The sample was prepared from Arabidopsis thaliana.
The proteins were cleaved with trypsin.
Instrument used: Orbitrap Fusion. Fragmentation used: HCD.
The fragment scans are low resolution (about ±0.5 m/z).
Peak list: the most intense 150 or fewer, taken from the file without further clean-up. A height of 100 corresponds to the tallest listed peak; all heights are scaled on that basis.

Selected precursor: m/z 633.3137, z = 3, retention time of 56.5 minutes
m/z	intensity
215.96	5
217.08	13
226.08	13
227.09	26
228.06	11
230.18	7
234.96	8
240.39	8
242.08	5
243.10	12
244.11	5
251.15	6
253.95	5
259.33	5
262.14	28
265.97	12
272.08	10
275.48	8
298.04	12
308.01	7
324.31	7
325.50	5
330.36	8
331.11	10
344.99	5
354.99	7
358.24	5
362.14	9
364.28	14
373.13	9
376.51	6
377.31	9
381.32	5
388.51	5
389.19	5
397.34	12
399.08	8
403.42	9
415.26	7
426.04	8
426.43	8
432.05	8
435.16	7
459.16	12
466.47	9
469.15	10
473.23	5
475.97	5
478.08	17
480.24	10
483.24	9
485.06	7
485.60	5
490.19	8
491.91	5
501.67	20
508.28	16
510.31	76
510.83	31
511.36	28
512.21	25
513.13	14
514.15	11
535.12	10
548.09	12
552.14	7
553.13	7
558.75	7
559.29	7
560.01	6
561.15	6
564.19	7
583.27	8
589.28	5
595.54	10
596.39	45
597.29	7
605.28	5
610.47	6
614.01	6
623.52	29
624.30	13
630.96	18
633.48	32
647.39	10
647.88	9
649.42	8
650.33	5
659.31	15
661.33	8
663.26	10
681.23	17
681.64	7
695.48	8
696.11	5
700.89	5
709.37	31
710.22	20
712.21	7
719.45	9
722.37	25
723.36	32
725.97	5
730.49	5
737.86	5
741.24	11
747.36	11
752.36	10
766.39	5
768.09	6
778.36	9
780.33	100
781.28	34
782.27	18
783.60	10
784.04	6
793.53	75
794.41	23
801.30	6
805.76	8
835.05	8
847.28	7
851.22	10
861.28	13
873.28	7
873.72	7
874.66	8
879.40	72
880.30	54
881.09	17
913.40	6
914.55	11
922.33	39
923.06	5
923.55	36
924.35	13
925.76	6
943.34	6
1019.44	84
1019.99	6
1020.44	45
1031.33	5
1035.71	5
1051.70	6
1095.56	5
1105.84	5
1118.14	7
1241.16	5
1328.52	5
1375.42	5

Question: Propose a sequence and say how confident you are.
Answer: SENQHLAVPEAVDFVDK (confident)

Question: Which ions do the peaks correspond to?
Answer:
* 780.33 = b7+
* 1019.44 = y9+
* 510.31 = y9++
* 793.53 = y7+
* 879.40 = b8+
* 596.39 = b5+
* 922.33 = y8+
* 781.28 = b7+ iso1
* 709.37 = b6+
* 262.14 = y2+
* 722.37 = y6+
* 794.41 = y7+ iso1
* 508.28 = y4+
* 217.08 = b2+
* 459.16 = b4+
* 397.34 = y7++
* 331.11 = b3+
* 595.54 = y11++
* 490.19 = y4-H2O+
* 597.29 = b5+ iso1
* 605.28 = y5-H2O+

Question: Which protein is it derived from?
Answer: Casein kinase II subunit alpha-4, chloroplastic (CKA4, O64816), residues 380 to 396 (other genes whose proteins hold it: 1).

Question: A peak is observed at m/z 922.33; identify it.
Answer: Identity of m/z 922.33: y8+ - the last 8 residues (EAVDFVDK), charge 1+.

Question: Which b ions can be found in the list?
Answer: b2, b3, b4, b5, b6, b7 and b8.